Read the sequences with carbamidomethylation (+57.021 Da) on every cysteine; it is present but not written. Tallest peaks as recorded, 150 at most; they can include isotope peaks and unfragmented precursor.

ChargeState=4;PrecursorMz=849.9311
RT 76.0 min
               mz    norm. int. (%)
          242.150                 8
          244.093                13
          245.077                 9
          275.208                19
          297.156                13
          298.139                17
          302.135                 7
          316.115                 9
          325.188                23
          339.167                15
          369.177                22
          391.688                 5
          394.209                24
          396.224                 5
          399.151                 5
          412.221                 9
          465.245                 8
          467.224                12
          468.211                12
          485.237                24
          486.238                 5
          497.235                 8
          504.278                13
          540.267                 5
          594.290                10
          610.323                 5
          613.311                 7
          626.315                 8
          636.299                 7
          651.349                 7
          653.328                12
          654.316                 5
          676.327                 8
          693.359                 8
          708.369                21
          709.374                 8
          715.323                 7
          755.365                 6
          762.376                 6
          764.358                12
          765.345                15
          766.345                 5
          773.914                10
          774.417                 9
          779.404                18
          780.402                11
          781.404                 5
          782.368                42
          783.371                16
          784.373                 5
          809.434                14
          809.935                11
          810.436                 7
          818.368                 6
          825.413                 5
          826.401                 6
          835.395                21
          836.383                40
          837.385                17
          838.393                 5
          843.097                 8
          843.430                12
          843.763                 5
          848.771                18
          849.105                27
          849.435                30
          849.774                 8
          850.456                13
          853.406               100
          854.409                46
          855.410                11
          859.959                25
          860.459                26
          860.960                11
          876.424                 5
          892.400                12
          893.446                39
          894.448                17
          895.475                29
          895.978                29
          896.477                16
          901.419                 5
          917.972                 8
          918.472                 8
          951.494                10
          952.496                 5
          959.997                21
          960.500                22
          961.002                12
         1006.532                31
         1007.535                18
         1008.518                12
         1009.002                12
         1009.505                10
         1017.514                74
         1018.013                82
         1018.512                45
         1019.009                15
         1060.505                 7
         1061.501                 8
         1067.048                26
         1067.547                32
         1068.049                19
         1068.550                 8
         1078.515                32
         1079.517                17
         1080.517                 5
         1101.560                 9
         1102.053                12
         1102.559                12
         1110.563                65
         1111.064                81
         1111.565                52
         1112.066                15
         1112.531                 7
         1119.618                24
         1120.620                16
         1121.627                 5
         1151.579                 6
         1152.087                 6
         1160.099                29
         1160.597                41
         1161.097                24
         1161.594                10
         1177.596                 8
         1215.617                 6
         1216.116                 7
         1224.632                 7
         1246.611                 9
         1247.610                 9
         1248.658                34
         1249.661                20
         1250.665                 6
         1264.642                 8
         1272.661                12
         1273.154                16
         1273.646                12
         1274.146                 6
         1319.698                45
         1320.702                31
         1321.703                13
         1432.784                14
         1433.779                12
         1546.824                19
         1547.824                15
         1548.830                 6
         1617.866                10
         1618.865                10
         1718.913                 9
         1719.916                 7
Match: QLNEPAEAPQVSVDEATANLAELLNAGFGGDKK
Estimated probability: 0.99
Modifications: none
Calculated monoisotopic mass: 3395.6845 Da
Matched intensity: 88%
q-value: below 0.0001
Observed mass: 3395.695 Da
Fragment assignments:
* 275.208 = y2
* 504.278 = y5
* 651.349 = y6
* 708.369 = y7
* 779.404 = y8
* 893.446 = y9
* 1006.532 = y10
* 1119.618 = y11
* 1248.658 = y12
* 1319.698 = y13
* 1432.784 = y14
* 1546.824 = y15
* 773.914 = y15++
* 1617.866 = y16
* 809.434 = y16++
* 1718.913 = y17
* 859.959 = y17++
* 895.475 = y18++
* 959.997 = y19++
* 1017.514 = y20++
* 1067.048 = y21++
* 1110.563 = y22++
* 1160.099 = y23++
* 1272.661 = y25++
* 242.150 = b2
* 485.237 = b4
* 653.328 = b6
* 782.368 = b7
* 853.406 = b8
* 1078.515 = b10
* 1177.596 = b11
* 762.376 = y8-NH3
* 876.424 = y9-NH3
* 951.494 = y19-NH3++
* 1008.518 = y20-H2O++
* 1009.002 = y20-NH3++
* 1101.560 = y22-H2O++
* 1151.579 = y23-NH3++
* 1215.617 = y24-NH3++
* 339.167 = b3-NH3
* 467.224 = b4-H2O
* 468.211 = b4-NH3
* 636.299 = b6-NH3
* 764.358 = b7-H2O
* 765.345 = b7-NH3
* 835.395 = b8-H2O
* 836.383 = b8-NH3
* 1060.505 = b10-H2O
* 1061.501 = b10-NH3
* 1246.611 = b12-H2O
* 825.413 = a8
* 244.093 = int(NE)
* 245.077 = int(DE)
* 297.156 = int(APQ)
* 298.139 = int(EPA)
* 302.135 = int(SVD)
* 316.115 = int(DEA)
* 325.188 = int(PQV)
* 369.177 = int(PAEA)
* 396.224 = int(APQV)
* 412.221 = int(PQVS)
* 594.290 = int(PAEAPQ)
* 626.315 = int(PQVSVD)
* 486.238 = b4 iso1
* 709.374 = y7 iso1
* 766.345 = b7-NH3 iso1
* 774.417 = y15++ iso1
* 780.402 = y8 iso1
* 781.404 = y8 iso2
* 783.371 = b7 iso1
* 784.373 = b7 iso2
* 809.935 = y16++ iso1
* 810.436 = y16++ iso2
* 837.385 = b8-NH3 iso1
* 838.393 = b8-NH3 iso2
* 854.409 = b8 iso1
* 855.410 = b8 iso2
* 860.459 = y17++ iso1
* 860.960 = y17++ iso2
* 894.448 = y9 iso1
* 895.978 = y18++ iso1
* 896.477 = y18++ iso2
* 960.500 = y19++ iso1
* 961.002 = y19++ iso2
* 1007.535 = y10 iso1
* 1009.505 = y20-NH3++ iso1
* 1018.013 = y20++ iso1
* 1018.512 = y20++ iso2
* 1019.009 = y20++ iso3
* 1067.547 = y21++ iso1
* 1068.049 = y21++ iso2
* 1068.550 = y21++ iso3
* 1079.517 = b10 iso1
* 1080.517 = b10 iso2
* 1102.053 = y22-H2O++ iso1
* 1102.559 = y22-H2O++ iso2
* 1111.064 = y22++ iso1
* 1111.565 = y22++ iso2
* 1112.066 = y22++ iso3
* 1120.620 = y11 iso1
* 1121.627 = y11 iso2
* 1152.087 = y23-NH3++ iso1
* 1160.597 = y23++ iso1
* 1161.097 = y23++ iso2
* 1161.594 = y23++ iso3
* 1216.116 = y24-NH3++ iso1
* 1247.610 = b12-H2O iso1
* 1249.661 = y12 iso1
* 1250.665 = y12 iso2
* 1273.154 = y25++ iso1
* 1273.646 = y25++ iso2
* 1274.146 = y25++ iso3
* 1320.702 = y13 iso1
* 1321.703 = y13 iso2
* 1433.779 = y14 iso1
* 1547.824 = y15 iso1
* 1548.830 = y15 iso2
* 1618.865 = y16 iso1
* 1719.916 = y17 iso1

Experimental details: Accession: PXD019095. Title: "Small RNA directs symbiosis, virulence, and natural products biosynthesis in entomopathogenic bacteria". The sample under study is from Photorhabdus laumondii. Digest: trypsin. Instrument: Q Exactive.